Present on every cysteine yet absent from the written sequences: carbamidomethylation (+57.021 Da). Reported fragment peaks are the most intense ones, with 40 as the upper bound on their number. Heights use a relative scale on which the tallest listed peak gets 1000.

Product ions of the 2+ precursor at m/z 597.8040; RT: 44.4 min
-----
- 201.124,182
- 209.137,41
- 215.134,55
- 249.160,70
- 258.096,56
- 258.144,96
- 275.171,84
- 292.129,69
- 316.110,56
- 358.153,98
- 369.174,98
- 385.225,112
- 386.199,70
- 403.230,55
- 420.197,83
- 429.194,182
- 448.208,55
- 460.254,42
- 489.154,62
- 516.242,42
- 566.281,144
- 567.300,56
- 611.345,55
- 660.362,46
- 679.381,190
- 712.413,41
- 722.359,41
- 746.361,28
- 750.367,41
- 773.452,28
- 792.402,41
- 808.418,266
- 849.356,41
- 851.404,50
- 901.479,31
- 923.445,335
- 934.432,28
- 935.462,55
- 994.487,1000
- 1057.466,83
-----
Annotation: 275.171 [y(2)], 403.230 [y(3)], 679.381 [y(5)], 808.418 [y(6)], 923.445 [y(7)], 994.487 [y(8)], 201.124 [b(2)], 258.144 [y(2)-17], 386.199 [y(3)-17], 369.174 [b(4)-18], 292.129 [int. YQ]
Possible peptides: {"SIADELYQQK": "99%"}
Modifications: none; Formula: C52H83N13O19; Monoisotopic mass: 1193.5928 Da; Error: +0.5 ppm; Matched intensity: 58%; Bond coverage: 6 of 9; Measured neutral mass: 1193.593 Da

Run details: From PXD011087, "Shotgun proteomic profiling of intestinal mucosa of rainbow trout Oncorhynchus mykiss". Origin (species): Oncorhynchus mykiss. Conditions of this sample: material: posterior intestinal mucosa; treatment: Yersinia ruckeri biotype 2 (A7959-11) bath exposure; time: 3 days post exposure; extract: FASP tryptic digest. The protein sample was treated with trypsin for digestion. Measurements were performed with TripleTOF 5600 as the instrument.